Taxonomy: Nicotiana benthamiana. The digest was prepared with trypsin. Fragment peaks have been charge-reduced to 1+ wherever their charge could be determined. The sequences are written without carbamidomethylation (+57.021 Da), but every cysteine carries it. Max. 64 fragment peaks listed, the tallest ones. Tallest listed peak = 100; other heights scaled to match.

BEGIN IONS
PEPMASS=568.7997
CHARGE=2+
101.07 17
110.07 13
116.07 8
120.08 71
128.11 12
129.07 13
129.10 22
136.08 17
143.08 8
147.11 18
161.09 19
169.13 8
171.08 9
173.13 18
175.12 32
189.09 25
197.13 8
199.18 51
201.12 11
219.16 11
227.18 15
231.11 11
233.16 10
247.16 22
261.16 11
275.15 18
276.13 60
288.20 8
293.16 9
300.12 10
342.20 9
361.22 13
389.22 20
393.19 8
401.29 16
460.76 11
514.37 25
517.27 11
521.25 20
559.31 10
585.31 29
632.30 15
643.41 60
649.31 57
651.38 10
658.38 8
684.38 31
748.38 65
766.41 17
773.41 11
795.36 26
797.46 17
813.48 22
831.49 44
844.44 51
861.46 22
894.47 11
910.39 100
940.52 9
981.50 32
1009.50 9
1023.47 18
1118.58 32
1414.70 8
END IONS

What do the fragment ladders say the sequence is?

In neutral form, the 2+ precursor at m/z 568.7997 has a mass of 1135.585 Da.

y series, read from the C-terminus, beginning at water plus a proton (19.018):
y1 175.12: +156.10 = R
y3 393.19: +218.07 = maybe A + M(+15.99), or M + S; order not shown
y4 521.25: +128.06 = Q
y5 649.31: +128.06 = Q
y6 748.38: +99.07 = V
y7 861.46: +113.08 = L/I
Between the last y ion and the whole peptide (MH+): 275.13 = maybe F + Q, or K + M(+15.99); order not shown

b ladder (N-terminus first), start = proton (1.007):
b? 129.07: +128.06 = maybe Q, or A + G; order not shown
b? 276.13: +147.06 = F
b? 389.22: +113.09 = L/I

Reading, N- to C-terminus: [128.06]FLVQQ[218.07]R (unresolved stretches are given as masses). Leu and Ile weigh the same, so both are written L.

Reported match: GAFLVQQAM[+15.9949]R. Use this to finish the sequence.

128.06 Da is GA, whose residues add up to 128.059.
218.07 Da is AM[+15.9949], whose residues add up to 218.073.
Peptide mass: 1135.581 Da (calculated).

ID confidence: firm
Ion assignments:
- a2, 101.07
- immonium F, 120.08
- b2, 129.07
- y1, 175.12
- b3, 276.13
- a4, 361.22
- b4, 389.22
- y3, 393.19
- y4, 521.25
- y5-64, 585.31
- y5, 649.31
- y6-64, 684.38
- y6, 748.38
- y7-64, 797.46
- y7-17, 844.44
- y7, 861.46